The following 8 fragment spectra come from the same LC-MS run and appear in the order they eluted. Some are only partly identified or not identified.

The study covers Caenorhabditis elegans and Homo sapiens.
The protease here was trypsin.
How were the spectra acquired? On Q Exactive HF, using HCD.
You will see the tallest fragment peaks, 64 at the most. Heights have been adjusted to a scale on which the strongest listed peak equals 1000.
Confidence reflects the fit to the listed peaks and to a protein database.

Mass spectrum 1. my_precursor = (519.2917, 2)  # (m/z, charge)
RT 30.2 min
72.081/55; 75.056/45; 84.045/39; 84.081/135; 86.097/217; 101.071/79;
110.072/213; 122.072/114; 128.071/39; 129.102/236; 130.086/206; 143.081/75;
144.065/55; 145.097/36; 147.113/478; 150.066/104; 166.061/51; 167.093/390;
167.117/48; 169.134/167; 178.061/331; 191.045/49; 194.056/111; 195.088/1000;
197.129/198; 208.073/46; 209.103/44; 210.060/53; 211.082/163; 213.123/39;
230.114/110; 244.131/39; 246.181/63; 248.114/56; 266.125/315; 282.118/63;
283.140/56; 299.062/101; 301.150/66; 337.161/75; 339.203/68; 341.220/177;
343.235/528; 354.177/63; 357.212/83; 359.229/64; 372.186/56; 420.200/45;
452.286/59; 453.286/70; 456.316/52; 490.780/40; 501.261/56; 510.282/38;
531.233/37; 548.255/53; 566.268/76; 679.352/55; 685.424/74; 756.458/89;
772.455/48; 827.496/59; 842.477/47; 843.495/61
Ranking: {"GHAATQLP[Oxidation]VK": "75%"}
Ion assignments:
72.081 → imm(V)
84.045 → imm(Q-NH3)
84.081 → imm(K-NH3)
86.097 → imm(L/I)
101.071 → imm(Q)
110.072 → imm(H)
129.102 → y1-H2O
130.086 → y1-NH3
143.081 → int(AA)
147.113 → y1
167.093 → a2
195.088 → b2
209.103 → int(HA)
213.123 → int(P[Oxidation]V)
230.114 → int(TQ)
244.131 → int(AAT)
246.181 → y2
248.114 → b3-H2O
266.125 → b3
283.140 → int(ATQ-H2O)
301.150 → int(ATQ)
337.161 → b4
341.220 → y3-H2O
359.229 → y3
372.186 → int(AATQ)
420.200 → b5-H2O
490.780 → y9^2
510.282 → precursor-H2O^2
548.255 → b6-H2O
566.268 → b6
679.352 → b7
772.455 → y7
843.495 → y8

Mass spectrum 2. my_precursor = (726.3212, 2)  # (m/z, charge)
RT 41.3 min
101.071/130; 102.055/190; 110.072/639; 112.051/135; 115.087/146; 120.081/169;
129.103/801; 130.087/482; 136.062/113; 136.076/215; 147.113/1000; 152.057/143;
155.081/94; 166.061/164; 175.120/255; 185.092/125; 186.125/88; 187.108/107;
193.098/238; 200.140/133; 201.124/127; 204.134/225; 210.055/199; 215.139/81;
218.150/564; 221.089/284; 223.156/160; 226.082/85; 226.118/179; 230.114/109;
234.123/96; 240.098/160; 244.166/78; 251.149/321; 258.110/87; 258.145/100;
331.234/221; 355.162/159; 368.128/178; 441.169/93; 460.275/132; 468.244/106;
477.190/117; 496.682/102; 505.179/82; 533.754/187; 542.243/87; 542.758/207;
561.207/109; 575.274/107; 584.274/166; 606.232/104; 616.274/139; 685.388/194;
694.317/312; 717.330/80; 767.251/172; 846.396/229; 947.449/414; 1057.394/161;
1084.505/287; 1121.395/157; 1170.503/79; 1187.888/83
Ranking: {"GYM[Oxidation]HTC[Carbamidomethyl]PQ[Deamidated]ELAK": "95%"}
Ion assignments:
102.055 → imm(E)
110.072 → imm(H)
129.103 → y1-H2O
130.087 → y1-NH3
136.076 → imm(Y)
147.113 → y1
193.098 → a2
200.140 → y2-H2O
201.124 → y2-NH3
218.150 → y2
221.089 → b2
331.234 → y3
368.128 → b3
460.275 → y4
477.190 → a4
496.682 → b8^2
505.179 → b4
533.754 → y9-H2O^2
542.758 → y9^2
561.207 → b9^2
584.274 → y10-CH4SO^2
606.232 → b5
616.274 → y10^2
694.317 → precursor-CH4SO^2
846.396 → y7
947.449 → y8
1057.394 → b9-CH4SO
1084.505 → y9
1121.395 → b9

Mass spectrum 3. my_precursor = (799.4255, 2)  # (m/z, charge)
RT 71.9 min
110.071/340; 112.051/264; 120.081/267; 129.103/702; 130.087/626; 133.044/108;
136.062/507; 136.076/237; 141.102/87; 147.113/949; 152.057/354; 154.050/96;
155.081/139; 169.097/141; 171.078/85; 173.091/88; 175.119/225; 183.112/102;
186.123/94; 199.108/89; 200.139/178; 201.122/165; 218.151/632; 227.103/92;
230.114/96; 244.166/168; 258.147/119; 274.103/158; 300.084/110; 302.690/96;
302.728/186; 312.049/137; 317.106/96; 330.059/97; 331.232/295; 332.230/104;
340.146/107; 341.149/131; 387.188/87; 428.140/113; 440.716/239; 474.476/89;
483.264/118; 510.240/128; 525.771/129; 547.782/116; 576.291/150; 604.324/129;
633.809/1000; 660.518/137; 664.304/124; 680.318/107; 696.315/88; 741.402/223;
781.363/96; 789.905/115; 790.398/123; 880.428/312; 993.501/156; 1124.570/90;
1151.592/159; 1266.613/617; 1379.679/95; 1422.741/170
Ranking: {"DTHRIQEITGDLAK isolated at M+1": "99%"}
Ion assignments:
110.071 → imm(H)
129.103 → y1-H2O
130.087 → y1-NH3
147.113 → y1
200.139 → y2-H2O
201.122 → y2-NH3
218.151 → y2
274.103 → int(TGD)
331.232 → y3
387.188 → int(ITGD)
440.716 → b7^2
510.240 → b4
547.782 → b9^2
576.291 → b10^2
604.324 → y6
633.809 → b11^2
741.402 → y13^2
789.905 → precursor-H2O^2
790.398 → precursor-NH3^2
880.428 → b7
993.501 → b8
1151.592 → b10
1266.613 → b11
1379.679 → b12

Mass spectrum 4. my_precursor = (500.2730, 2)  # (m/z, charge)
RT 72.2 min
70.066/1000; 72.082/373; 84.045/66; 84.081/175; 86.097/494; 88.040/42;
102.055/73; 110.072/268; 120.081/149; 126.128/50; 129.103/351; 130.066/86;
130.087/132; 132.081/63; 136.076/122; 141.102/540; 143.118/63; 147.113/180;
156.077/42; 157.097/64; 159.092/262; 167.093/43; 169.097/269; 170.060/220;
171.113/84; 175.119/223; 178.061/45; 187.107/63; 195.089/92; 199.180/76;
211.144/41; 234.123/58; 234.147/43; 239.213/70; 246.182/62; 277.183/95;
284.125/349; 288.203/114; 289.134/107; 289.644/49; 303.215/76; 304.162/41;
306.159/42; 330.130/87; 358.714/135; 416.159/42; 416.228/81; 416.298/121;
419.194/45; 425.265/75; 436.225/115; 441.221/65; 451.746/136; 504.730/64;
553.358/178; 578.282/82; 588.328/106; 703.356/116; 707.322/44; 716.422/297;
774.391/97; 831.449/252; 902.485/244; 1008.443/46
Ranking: {"PADYHLRK": "99%"}
Ion assignments:
70.066 → imm(P)
84.081 → imm(K-NH3)
86.097 → imm(L/I)
88.040 → imm(D)
110.072 → imm(H)
129.103 → y1-H2O
130.087 → y1-NH3
136.076 → imm(Y)
141.102 → a2
147.113 → y1
169.097 → b2
277.183 → y4^2
284.125 → b3
303.215 → y2
358.714 → y5^2
416.159 → int(DYH)
416.228 → y6^2
416.298 → y3
451.746 → y7^2
553.358 → y4
716.422 → y5
831.449 → y6
902.485 → y7

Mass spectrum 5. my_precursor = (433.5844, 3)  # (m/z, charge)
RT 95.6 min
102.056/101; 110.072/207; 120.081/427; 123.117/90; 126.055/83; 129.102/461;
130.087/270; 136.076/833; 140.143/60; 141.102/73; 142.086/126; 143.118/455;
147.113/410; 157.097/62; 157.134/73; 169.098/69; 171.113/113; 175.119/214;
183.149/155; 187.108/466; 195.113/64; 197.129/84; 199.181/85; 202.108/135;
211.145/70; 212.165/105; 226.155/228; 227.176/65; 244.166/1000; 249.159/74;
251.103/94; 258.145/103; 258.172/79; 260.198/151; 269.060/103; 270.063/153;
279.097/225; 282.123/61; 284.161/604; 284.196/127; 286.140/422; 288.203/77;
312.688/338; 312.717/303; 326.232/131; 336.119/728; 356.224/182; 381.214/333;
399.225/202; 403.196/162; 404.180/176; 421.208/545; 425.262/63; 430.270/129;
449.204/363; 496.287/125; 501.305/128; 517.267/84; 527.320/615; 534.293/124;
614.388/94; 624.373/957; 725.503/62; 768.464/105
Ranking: {"YDGIILPPK[Carboxymethyl]PK": "75%"}
Ion assignments:
129.102 → y1-H2O
130.087 → y1-NH3
136.076 → imm(Y)
143.118 → int(GI-CO)
147.113 → y1
171.113 → int(GI)
183.149 → int(LP-CO)
195.113 → int(PP)
199.181 → int(II-CO)
211.145 → int(LP)
226.155 → y2-H2O
227.176 → int(II)
244.166 → y2
251.103 → a2
279.097 → b2
284.161 → int(PK[Carboxymethyl])
284.196 → int(GII)
286.140 → int(DGI)
312.688 → y5^2
336.119 → b3
381.214 → int(PPK[Carboxymethyl])
399.225 → int(DGII)
421.208 → a4
430.270 → y3
449.204 → b4
527.320 → y4
624.373 → y5

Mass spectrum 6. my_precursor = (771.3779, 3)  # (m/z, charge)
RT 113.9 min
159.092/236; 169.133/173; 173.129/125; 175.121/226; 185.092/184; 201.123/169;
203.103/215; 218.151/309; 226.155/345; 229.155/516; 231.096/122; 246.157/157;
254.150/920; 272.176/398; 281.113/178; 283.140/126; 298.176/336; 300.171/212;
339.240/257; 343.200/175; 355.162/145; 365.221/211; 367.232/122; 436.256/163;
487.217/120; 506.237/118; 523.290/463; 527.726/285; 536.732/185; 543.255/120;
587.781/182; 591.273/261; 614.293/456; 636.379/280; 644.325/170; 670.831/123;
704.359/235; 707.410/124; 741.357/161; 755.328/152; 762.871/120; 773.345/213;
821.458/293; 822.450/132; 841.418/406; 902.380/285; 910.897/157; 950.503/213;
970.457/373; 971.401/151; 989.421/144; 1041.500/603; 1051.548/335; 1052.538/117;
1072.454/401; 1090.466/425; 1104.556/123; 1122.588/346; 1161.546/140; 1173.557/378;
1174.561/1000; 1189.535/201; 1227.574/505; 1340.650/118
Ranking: {"EDARATEESTVATENAISAFAK isolated at M+1": "99%"}
Ion assignments:
201.123 → y2-NH3
218.151 → y2
343.200 → int(AISA)
365.221 → y3
436.256 → y4
523.290 → y5
536.732 → b10-H2O^2
543.255 → b5
636.379 → y6
707.410 → y7
755.328 → b7-H2O
773.345 → b7
821.458 → y8
902.380 → b8
950.503 → y9
971.401 → b9-H2O
989.421 → b9
1051.548 → y10
1072.454 → b10-H2O
1090.466 → b10
1104.556 → y11-H2O
1122.588 → y11
1161.546 → a11
1189.535 → b11

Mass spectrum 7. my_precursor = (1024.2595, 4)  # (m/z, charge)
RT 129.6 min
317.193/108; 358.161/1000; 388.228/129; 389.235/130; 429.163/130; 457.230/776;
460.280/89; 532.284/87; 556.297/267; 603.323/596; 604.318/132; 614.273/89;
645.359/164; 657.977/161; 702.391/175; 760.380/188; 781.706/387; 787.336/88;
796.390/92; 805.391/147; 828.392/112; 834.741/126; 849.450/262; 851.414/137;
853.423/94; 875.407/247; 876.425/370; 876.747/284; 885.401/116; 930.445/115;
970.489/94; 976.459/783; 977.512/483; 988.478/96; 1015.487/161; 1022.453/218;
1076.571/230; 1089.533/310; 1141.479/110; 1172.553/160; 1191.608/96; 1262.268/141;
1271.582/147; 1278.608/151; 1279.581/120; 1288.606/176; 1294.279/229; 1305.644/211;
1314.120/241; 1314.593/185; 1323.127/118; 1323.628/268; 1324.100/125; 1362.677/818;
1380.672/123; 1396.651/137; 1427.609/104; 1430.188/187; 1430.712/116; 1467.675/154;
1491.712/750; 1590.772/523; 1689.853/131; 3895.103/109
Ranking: {"VLPTDDSGNVVHPITRPDGTPLGTDASGSFITDDGQAIEK isolated at M+1": "85%"}
Ion assignments:
389.235 → y3
460.280 → y4
645.359 → y6
760.380 → y7
875.407 → y8
976.459 → y9
1089.533 → y10
1294.279 → y38^3
1305.644 → y12-H2O
1323.628 → y12
1362.677 → y13-H2O
1380.672 → y13
1430.188 → y28^2
1467.675 → y14

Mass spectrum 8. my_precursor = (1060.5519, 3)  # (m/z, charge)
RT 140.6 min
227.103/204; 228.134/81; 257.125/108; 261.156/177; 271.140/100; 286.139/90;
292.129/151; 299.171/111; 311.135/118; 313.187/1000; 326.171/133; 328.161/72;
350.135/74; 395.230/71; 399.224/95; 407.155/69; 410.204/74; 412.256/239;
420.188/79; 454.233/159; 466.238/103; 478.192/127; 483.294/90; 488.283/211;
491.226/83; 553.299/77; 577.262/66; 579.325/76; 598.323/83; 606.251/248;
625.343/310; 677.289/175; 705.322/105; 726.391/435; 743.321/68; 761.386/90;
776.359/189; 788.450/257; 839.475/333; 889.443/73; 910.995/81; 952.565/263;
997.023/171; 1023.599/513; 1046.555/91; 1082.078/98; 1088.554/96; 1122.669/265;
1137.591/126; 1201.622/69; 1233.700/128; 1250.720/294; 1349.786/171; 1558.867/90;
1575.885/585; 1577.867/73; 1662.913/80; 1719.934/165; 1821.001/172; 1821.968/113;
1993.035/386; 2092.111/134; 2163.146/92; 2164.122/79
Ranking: {"FSANAVYSKYNITPSSVINFGALIC[Carbamidomethyl]GTRK isolated at M+1": "55%"}
Ion assignments:
420.188 → b4
488.283 → y9^2
491.226 → b5
553.299 → y10-NH3^2
910.995 → y17^2
1719.934 → y16
1821.001 → y17